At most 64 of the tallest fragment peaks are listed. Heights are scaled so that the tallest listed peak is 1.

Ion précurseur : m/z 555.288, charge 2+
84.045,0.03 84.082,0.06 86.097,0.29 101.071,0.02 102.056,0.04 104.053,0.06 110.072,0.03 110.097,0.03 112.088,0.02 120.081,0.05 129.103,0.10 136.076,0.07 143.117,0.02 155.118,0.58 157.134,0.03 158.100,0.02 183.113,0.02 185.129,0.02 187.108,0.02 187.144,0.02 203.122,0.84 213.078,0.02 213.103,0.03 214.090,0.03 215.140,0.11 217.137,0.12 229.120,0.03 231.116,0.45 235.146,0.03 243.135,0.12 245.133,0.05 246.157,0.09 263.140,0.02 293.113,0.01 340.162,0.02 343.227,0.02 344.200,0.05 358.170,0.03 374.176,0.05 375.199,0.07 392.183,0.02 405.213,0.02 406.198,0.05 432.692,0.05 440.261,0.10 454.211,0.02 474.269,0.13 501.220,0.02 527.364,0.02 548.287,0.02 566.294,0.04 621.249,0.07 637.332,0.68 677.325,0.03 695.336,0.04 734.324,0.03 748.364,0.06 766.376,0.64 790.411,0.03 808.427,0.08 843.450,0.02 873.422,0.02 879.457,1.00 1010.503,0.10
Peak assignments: 246.157 -> y2 +RA; 375.199 -> y3 +E; 474.269 -> y4 +V; 637.332 -> y5 +Y; 766.376 -> y6 +E; 879.457 -> y7 +L; 1010.503 -> y8 +M; 231.116 -> b2 +VM; 344.200 -> b3 +L; 358.170 -> y3-NH3; 748.364 -> y6-H2O; 213.103 -> b2-H2O; 203.122 -> a2; 215.140 -> int. LE-CO; 217.137 -> int. ML-CO; 229.120 -> int. VE; 235.146 -> int. YV-CO; 243.135 -> int. LE; 245.133 -> int. ML; 263.140 -> int. YV; 293.113 -> int. EY; 374.176 -> int. MLE; 392.183 -> int. EYV; 406.198 -> int. LEY; 548.287 -> int. YVER; 84.045 -> Imm-E-H2O; 86.097 -> Imm-L/I; 102.056 -> Imm-E; 104.053 -> Imm-M; 112.088 -> Imm-R-NH3; 136.076 -> Imm-Y
Best hit: VMLEYVERA (confident)
PTMs: none
Molecular formula: C49H80N12O15S
Backbone bonds with an ion: 7 of 8
From protein: Cullin-2 (CUL2, Q13617)
Protein positions: 25-33
Organism: Homo sapiens
Observed mass: 1108.561 Da

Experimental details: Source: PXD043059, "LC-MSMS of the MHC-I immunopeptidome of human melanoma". Taxon: Homo sapiens. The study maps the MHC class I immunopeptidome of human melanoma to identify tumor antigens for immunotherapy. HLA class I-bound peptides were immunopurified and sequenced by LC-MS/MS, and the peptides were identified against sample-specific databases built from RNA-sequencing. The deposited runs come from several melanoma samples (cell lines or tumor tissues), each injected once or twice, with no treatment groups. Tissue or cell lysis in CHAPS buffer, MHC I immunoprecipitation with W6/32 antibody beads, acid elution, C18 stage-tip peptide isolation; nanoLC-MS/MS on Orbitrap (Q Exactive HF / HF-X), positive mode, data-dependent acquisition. Note that the peptides were measured with no protease digestion.